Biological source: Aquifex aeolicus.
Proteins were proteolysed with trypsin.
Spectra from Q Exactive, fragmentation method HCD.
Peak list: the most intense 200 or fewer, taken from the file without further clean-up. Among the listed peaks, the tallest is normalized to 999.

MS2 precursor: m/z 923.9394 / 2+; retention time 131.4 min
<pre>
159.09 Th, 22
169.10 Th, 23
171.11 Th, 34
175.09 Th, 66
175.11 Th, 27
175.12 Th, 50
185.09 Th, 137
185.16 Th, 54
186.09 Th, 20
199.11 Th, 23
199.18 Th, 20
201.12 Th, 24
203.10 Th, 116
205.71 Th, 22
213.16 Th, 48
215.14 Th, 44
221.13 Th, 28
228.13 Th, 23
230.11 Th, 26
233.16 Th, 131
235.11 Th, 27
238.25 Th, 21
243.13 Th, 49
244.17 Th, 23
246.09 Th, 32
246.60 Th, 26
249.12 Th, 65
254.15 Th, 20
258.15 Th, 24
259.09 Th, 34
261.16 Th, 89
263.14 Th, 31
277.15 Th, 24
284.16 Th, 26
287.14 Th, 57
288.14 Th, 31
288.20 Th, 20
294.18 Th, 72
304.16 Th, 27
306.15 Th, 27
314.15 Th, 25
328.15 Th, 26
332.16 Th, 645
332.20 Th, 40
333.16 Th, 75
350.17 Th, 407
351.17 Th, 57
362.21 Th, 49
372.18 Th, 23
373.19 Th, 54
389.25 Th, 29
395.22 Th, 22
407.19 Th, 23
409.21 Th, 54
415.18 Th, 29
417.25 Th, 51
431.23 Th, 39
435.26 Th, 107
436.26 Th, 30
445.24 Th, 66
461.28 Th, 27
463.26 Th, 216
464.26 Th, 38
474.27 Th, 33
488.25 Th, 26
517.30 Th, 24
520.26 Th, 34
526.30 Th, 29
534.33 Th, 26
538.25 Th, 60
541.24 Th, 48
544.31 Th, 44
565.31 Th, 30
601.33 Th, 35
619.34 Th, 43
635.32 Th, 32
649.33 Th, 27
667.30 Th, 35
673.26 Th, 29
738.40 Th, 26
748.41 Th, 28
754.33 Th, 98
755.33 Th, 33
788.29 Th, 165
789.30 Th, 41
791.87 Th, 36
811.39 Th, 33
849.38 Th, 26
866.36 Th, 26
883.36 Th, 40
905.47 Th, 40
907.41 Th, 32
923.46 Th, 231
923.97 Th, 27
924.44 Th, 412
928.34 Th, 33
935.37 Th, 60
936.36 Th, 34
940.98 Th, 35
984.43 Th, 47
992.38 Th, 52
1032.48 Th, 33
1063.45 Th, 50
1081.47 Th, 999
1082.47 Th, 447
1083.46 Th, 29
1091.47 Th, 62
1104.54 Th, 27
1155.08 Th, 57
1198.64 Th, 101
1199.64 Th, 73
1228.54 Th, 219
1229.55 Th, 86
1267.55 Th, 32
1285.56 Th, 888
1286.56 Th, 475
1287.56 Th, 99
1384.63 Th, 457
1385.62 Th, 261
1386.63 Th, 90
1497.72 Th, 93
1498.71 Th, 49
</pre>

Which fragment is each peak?
294.18: y2+, 409.21: y3+, 538.25: y4+, 667.30: y5+, 754.33: y6+, 1081.47: y9+, 541.24: y9++, 1228.54: y10+, 1285.56: y11+, 1384.63: y12+, 1497.72: y13+, 203.10: b2+, 350.17: b3+, 463.26: b4+, 619.34: b6+, 277.15: y2-NH3+, 1063.45: y9-H2O+, 1267.55: y11-H2O+, 185.09: b2-H2O+, 332.16: b3-H2O+, 445.24: b4-H2O+, 544.31: b5-H2O+, 601.33: b6-H2O+, 748.41: b7-H2O+, 175.11: a2+, 435.26: a4+, 171.11: int PT-CO, 185.16: int IV-CO, 199.11: int PT, 213.16: int IV, 221.13: int TF-CO, 233.16: int FI-CO, 249.12: int TF, 259.09: int EE, 261.16: int FI, 304.16: int VGF, 328.15: int PTE, 362.21: int TFI, 417.25: int FIVG, 461.28: int TFIV, 333.16: b3-H2O+ iso1, 351.17: b3+ iso1, 436.26: a4+ iso1, 464.26: b4+ iso1, 755.33: y6+ iso1, 1082.47: y9+ iso1, 1229.55: y10+ iso1, 1286.56: y11+ iso1, 1287.56: y11+ iso2, 1385.62: y12+ iso1, 1386.63: y12+ iso2

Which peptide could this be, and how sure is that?
1. TTFIVGFPTESEEDFK, probability 0.99

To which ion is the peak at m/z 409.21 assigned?
m/z: 409.21 | Ion: y3+ | Description: the last 3 residues (DFK), charge 1+